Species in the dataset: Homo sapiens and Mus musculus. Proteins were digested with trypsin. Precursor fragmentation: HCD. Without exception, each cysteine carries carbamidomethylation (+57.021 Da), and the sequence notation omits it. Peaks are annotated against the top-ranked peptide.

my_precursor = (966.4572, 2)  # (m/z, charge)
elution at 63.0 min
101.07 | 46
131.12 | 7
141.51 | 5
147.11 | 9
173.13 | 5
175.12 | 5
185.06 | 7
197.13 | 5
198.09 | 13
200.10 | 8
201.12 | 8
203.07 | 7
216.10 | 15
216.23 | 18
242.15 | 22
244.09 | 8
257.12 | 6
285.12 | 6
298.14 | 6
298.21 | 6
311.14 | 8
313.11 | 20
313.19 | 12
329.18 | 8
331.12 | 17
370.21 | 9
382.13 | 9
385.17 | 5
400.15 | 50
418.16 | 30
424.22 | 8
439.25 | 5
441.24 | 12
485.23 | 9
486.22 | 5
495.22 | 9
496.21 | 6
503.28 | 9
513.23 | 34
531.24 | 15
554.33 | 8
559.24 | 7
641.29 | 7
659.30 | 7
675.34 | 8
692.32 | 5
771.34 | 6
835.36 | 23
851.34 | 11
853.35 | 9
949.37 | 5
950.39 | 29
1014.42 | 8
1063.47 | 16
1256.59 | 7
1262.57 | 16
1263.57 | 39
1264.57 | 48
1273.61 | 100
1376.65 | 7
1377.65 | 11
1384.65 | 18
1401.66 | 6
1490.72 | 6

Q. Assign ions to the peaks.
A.
m/z 147.11: y1 +K
m/z 503.28: y4 +NEI
m/z 675.34: y6 +GD
m/z 835.36: y7 +C
m/z 950.39: y8 +D
m/z 1063.47: y9 +L
m/z 1273.61: y11 +PL
m/z 1401.66: y12 +Q
m/z 203.07: b2 +DS
m/z 331.12: b3 +Q
m/z 418.16: b4 +S
m/z 531.24: b5 +L
m/z 659.30: b6 +Q
m/z 1256.59: y11-NH3
m/z 1384.65: y12-NH3
m/z 185.06: b2-H2O
m/z 313.11: b3-H2O
m/z 400.15: b4-H2O
m/z 513.23: b5-H2O
m/z 641.29: b6-H2O
m/z 173.13: internal-SL-CO
m/z 198.09: internal-SQ-H2O
m/z 201.12: internal-SL
m/z 216.10: internal-SQ
m/z 242.15: internal-LQ
m/z 244.09: internal-NE
m/z 329.18: internal-QSL
m/z 439.25: internal-PLLD
m/z 101.07: Imm-Q

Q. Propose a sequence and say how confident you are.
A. DSQSLQPLLDCGDNEIK
Estimated probability: 0.99

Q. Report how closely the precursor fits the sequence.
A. Against the calculated m/z of 966.4544, the error is +2.9 ppm.

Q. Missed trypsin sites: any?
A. Missed cleavages: none.

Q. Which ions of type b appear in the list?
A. b2, b3, b4, b5 and b6.

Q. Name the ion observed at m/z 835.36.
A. The peak at m/z 835.36 comes from y7, that is, the last 7 residues (CGDNEIK), charge 1+.